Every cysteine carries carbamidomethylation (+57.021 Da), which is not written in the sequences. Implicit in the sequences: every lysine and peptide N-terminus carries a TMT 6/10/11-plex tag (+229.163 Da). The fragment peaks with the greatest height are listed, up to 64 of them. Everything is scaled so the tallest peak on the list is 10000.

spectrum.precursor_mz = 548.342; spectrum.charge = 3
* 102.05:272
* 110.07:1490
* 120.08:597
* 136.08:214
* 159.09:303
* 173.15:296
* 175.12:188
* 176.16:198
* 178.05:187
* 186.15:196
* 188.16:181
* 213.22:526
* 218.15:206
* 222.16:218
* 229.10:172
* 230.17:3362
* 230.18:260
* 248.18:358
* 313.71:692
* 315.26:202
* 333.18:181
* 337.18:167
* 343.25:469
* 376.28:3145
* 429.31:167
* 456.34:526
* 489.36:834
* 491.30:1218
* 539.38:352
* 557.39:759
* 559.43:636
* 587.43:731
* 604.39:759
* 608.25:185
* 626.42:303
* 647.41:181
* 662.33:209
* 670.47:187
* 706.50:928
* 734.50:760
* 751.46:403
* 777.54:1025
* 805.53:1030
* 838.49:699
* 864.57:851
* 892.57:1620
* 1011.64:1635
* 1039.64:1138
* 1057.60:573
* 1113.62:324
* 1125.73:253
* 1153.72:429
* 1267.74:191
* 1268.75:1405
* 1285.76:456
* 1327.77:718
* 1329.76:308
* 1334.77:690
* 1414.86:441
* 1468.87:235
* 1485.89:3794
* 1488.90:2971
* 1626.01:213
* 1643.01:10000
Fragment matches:
376.28,y1
491.30,y2
604.39,y3
751.46,y4
838.49,y5
587.43,b1
734.50,b2
805.53,b3
892.57,b4
1039.64,b5
1267.74,b7
559.43,a1
706.50,a2
777.54,a3
864.57,a4
1011.64,a5
1643.01,prec
120.08,imm F
230.17,intact tag
Match: KFASFIDK
Estimated confidence: 99%
PTMs: only the fixed ones
Chemical formula: C70[13C]12H130N13[15N]3O18
Calculated monoisotopic mass: 1642.0063 Da
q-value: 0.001
Termini: one end was not made by the enzyme

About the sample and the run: The sample was prepared from Homo sapiens. Recorded for this sample: material: esophageal biopsy; multiplexed: Barrett's esophagus, paired adjacent normal and non-Barrett's control biopsies. Protein digestion was performed with trypsin. Acquisition was done on Q Exactive HF-X. Multiply charged fragments may be listed at their singly charged m/z, since the data were charge-deconvoluted.